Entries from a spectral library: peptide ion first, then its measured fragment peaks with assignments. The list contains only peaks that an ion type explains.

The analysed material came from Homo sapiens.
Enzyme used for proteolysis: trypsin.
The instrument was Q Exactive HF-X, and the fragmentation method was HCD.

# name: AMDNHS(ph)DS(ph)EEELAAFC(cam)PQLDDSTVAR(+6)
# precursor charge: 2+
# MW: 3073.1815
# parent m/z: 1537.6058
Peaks
252.177 : 16 [y2]
539.326 : 50 [y5]
541.222 : 11 [a5]
569.215 : 12 [b5]
654.352 : 36 [y6]
753.265 : 11 [b7-H3PO4]
769.379 : 18 [y7]
851.239 : 13 [b7]
882.458 : 13 [y8]
1049.305 : 10 [b9-H3PO4]
1107.576 : 100 [y10]
1178.345 : 10 [b10-H3PO4]
1267.606 : 74 [y11]
1307.380 : 16 [b11-H3PO4]
1414.675 : 47 [y12]
1420.474 : 21 [b12-H3PO4]
1485.719 : 71 [y13]
1488.616 : 51 [parent-H3PO4^2]
1491.513 : 21 [b13-H3PO4]
1518.445 : 10 [b12]
1556.743 : 50 [y14]
1669.837 : 24 [y15]
1709.616 : 11 [b15-H3PO4]
1798.892 : 16 [y16]
2125.981 : 10 [y19-H3PO4]
Conf.: secure

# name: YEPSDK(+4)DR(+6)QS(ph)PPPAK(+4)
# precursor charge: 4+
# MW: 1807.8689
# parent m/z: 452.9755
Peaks
222.177 : 7 [y2]
257.172 : 6 [y5^2]
265.119 : 100 [a2]
293.114 : 29 [b2]
319.229 : 21 [y3]
416.282 : 24 [y4]
506.262 : 21 [y13^3]
513.335 : 44 [y5]
543.276 : 11 [y9^2]
560.347 : 6 [y10-H3PO4^2]
599.789 : 8 [b10-H3PO4^2]
617.858 : 8 [y11-H3PO4^2]
661.376 : 24 [y12-H3PO4^2]
710.366 : 15 [y12^2]
Conf.: secure